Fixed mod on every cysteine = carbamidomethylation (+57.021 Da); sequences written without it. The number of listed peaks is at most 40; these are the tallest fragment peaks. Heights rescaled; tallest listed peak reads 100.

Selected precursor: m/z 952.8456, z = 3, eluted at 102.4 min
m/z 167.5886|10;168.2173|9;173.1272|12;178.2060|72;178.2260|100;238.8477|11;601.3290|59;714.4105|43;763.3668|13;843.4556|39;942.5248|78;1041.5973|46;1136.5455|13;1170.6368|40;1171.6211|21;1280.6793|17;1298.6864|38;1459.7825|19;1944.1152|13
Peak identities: y5 (601.3290) | y6 +L (714.4105) | y7 +E (843.4556) | y8 +V (942.5248) | y9 +V (1041.5973) | y10 +E (1170.6368) | y11 +Q (1298.6864) | b12 (1459.7825) | y11-H2O (1280.6793) | a2 (173.1272)
Assignment: SLSPK[+114.0429]IMQEAFLVQEVVELPVTER
Estimated probability: 90%
Alternatives: none close
Modified residues: a diglycine remnant of ubiquitin on K5
Elemental formula: C127H210N32O40S
Error: +1.6 ppm
Share of listed intensity explained: 60%
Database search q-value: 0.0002
From protein: TBC1 domain family member 10A (TBC1D10A, Q9BXI6)
Species: Homo sapiens
Measured neutral mass: 2855.515 Da
Residues the ladder does not order: S1-L12, P20-R24

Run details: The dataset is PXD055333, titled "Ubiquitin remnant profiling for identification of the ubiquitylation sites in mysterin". Sample organism: Homo sapiens. Sample conditions: strain: HEK293T; material: cells; genotype: mysterin RING finger mutant (H4014N) overexpression; extract: K-ε-GG ubiquitin remnant peptide enrichment. The digesting enzyme was trypsin. Instrument: Orbitrap Fusion Lumos, HCD.